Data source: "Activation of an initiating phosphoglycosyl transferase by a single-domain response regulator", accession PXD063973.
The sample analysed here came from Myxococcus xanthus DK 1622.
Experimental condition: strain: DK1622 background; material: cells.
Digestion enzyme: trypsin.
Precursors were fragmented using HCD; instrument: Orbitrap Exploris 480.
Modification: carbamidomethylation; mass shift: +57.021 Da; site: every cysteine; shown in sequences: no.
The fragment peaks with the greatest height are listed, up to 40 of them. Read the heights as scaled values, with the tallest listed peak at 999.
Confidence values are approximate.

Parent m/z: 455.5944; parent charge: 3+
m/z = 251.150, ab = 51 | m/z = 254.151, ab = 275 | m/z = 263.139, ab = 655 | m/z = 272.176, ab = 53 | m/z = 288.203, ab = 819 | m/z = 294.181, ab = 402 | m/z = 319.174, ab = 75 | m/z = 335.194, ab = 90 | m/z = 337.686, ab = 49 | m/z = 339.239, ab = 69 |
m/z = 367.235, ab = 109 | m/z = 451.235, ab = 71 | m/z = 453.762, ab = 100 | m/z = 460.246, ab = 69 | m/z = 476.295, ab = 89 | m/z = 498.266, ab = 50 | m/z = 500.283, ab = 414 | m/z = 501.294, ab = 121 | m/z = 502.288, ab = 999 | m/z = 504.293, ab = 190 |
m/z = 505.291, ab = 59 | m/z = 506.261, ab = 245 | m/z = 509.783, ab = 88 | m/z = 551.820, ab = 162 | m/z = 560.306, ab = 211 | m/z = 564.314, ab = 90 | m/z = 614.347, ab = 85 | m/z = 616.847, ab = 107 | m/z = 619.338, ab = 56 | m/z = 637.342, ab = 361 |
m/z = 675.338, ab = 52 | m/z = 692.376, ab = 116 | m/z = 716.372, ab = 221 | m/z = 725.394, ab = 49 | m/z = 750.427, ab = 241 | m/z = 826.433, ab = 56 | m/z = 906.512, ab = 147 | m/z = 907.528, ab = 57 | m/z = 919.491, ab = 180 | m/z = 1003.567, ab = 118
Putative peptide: VYVPGVLHPDLR
Estimated confidence: 99%
Formula: C64H101N17O16
Error: +0.1 ppm
Share of listed intensity explained: 65%
From protein: Phosphomethylpyrimidine synthase (thiC, Q1D4L3)
Protein's organism: Myxococcus xanthus
Observed mass: 1363.761 Da
Order taken from the database: V1-Y2, G5-V6, P9-D10, L11-R12
Peak assignments:
m/z = 251.150, ab = 51, ann = int LH | m/z = 254.151, ab = 275, ann = int VPG | m/z = 263.139, ab = 655, ann = b2 | m/z = 272.176, ab = 53, ann = n/a | m/z = 288.203, ab = 819, ann = y2 | m/z = 294.181, ab = 402, ann = n/a | m/z = 319.174, ab = 75, ann = y5^2 | m/z = 335.194, ab = 90, ann = y9^3 | m/z = 337.686, ab = 49, ann = n/a | m/z = 339.239, ab = 69, ann = n/a |
m/z = 367.235, ab = 109, ann = int PGVL | m/z = 451.235, ab = 71, ann = n/a | m/z = 453.762, ab = 100, ann = y8^2 | m/z = 460.246, ab = 69, ann = n/a | m/z = 476.295, ab = 89, ann = n/a | m/z = 498.266, ab = 50, ann = b5-18 | m/z = 500.283, ab = 414, ann = y4 | m/z = 501.294, ab = 121, ann = n/a | m/z = 502.288, ab = 999, ann = y9^2 | m/z = 504.293, ab = 190, ann = int PGVLH |
m/z = 505.291, ab = 59, ann = n/a | m/z = 506.261, ab = 245, ann = n/a | m/z = 509.783, ab = 88, ann = n/a | m/z = 551.820, ab = 162, ann = y10^2 | m/z = 560.306, ab = 211, ann = n/a | m/z = 564.314, ab = 90, ann = n/a | m/z = 614.347, ab = 85, ann = n/a | m/z = 616.847, ab = 107, ann = n/a | m/z = 619.338, ab = 56, ann = n/a | m/z = 637.342, ab = 361, ann = y5 |
m/z = 675.338, ab = 52, ann = n/a | m/z = 692.376, ab = 116, ann = n/a | m/z = 716.372, ab = 221, ann = n/a | m/z = 725.394, ab = 49, ann = n/a | m/z = 750.427, ab = 241, ann = y6 | m/z = 826.433, ab = 56, ann = n/a | m/z = 906.512, ab = 147, ann = y8 | m/z = 907.528, ab = 57, ann = n/a | m/z = 919.491, ab = 180, ann = n/a | m/z = 1003.567, ab = 118, ann = y9